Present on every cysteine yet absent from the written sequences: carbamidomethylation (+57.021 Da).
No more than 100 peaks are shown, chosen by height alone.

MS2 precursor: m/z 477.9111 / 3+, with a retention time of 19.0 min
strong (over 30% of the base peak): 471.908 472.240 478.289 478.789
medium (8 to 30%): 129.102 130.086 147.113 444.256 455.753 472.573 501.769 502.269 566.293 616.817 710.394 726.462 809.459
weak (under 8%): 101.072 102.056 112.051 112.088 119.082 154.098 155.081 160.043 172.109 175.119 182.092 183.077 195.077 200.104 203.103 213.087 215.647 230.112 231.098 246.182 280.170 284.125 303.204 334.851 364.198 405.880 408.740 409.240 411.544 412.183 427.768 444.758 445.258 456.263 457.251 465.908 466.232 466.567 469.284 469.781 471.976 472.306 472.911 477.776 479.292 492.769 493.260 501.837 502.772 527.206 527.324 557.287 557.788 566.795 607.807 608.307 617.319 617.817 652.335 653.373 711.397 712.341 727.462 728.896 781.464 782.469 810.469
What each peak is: 101.072 [a1], 102.056 [imm. E], 112.088 [imm. R-NH3], 172.109 [a2], 175.119 [y1], 182.092 [b2-H2O], 183.077 [b2-NH3], 200.104 [b2], 203.103 [internal-TE-CO], 213.087 [internal-TE-H2O], 215.647 [y3 2+], 231.098 [internal-TE], 280.170 [y4 2+], 284.125 [b3-NH3], 408.740 [y6 2+], 409.240 [y6 2+ 13C], 411.544 [y10 3+], 412.183 [b4-H2O], 444.256 [y7 2+], 444.758 [y7 2+ 13C], 445.258 [y7 2+ 13C2], 471.908 [p-H2O 3+], 472.240 [p-H2O 3+ 13C], 472.573 [p-H2O 3+ 13C2], 472.911 [p-H2O 3+ 13C3], 492.769 [y8-H2O 2+], 493.260 [y8-NH3 2+], 501.769 [y8 2+], 502.269 [y8 2+ 13C], 502.772 [y8 2+ 13C2], 527.206 [b5-H2O], 557.287 [y9-H2O 2+], 557.788 [y9-H2O 2+ 13C], 566.293 [y9 2+], 566.795 [y9 2+ 13C], 607.807 [y10-H2O 2+], 608.307 [y10-NH3 2+], 616.817 [y10 2+], 617.319 [y10 2+ 13C], 617.817 [y10 2+ 13C2], 652.335 [y11 2+]
Potential peptides: {"QATEN(deam)AKEEVRR": "99%"}
Elemental formula: C57H98N20O23 | Precursor error: +0.1 ppm | Bond coverage: 9 of 11 | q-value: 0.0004 | From protein: Elongation factor 1-gamma (EEF1G, P26641) | Residues: 126-137 | Measured neutral mass: 1430.711 Da

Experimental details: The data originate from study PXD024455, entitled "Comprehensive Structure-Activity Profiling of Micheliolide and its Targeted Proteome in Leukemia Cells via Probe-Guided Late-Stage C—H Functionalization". The sample originates from Homo sapiens. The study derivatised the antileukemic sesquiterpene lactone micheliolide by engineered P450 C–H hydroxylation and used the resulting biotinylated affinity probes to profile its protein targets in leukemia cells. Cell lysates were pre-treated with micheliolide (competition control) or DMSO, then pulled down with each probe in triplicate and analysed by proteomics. Protein cleavage by trypsin. The measurements used Q Exactive Plus as the mass spectrometer and HCD for fragmentation.